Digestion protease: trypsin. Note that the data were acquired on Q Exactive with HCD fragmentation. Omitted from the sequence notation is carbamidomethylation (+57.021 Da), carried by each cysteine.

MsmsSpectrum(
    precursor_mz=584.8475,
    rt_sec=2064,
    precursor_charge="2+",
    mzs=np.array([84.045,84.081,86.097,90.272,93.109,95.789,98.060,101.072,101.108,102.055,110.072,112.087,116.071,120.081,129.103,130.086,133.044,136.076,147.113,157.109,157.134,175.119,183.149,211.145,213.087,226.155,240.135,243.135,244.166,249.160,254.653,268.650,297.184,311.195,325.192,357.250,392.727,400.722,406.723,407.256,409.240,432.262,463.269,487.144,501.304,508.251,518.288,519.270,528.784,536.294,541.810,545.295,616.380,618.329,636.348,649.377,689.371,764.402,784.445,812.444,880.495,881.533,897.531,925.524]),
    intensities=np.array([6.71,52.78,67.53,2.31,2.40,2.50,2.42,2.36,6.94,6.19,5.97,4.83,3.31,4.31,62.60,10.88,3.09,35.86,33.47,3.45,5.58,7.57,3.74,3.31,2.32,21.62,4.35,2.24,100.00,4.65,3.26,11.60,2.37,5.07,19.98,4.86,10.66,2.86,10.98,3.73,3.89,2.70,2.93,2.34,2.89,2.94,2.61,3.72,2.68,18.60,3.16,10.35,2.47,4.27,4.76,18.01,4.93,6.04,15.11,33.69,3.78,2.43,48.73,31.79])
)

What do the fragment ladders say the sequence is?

Precursor (2+) at m/z 584.8475: neutral mass 1167.680 Da.

y ladder, read from the C-terminal end, beginning with water plus a proton (19.018):
y1 147.113: +128.095 = K
y2 244.166: +97.053 = P
y3 357.250: +113.084 = L/I
Gap between the last y ion and the whole peptide (MH+): 811.44 = residues left unassigned

Take a proton (1.007) as the start and read the b series from the N-terminus:
b 407.256: +406.249 = residues left unassigned
b 536.294: +129.038 = E
b 649.377: +113.083 = L/I
b 812.444: +163.067 = Y
b 925.524: +113.080 = L/I
From: last b ion; to: whole peptide (MH+ - H2O); difference: 225.15 = a gap, perhaps K + P

From these steps alone: <406.249>ELYLPK. Each L may be isoleucine.

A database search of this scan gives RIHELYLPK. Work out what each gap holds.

406.249: RIH, 406.244 by calculation
The whole peptide comes to 1167.676 Da, against 1167.680 measured.

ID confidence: 99%
Peak identities:
immonium E-H2O 84.045
immonium K-NH3 84.081
immonium L/I 86.097
immonium K 101.108
immonium E 102.055
immonium H 110.072
immonium R-NH3 112.087
y1-H2O 129.103
y1-NH3 130.086
immonium Y 136.076
y1 147.113
internal-LP-CO 183.149
internal-LP 211.145
y2-H2O 226.155
internal-EL 243.135
y2 244.166
b4 2+ 268.650
b5 2+ 325.192
y3 357.250
b6 2+ 406.723
b3 407.256
b7 2+ 463.269
b4-H2O 518.288
b4-NH3 519.270
b4 536.294
b5 649.377
a6 784.445
b6 812.444
a7 897.531
b7 925.524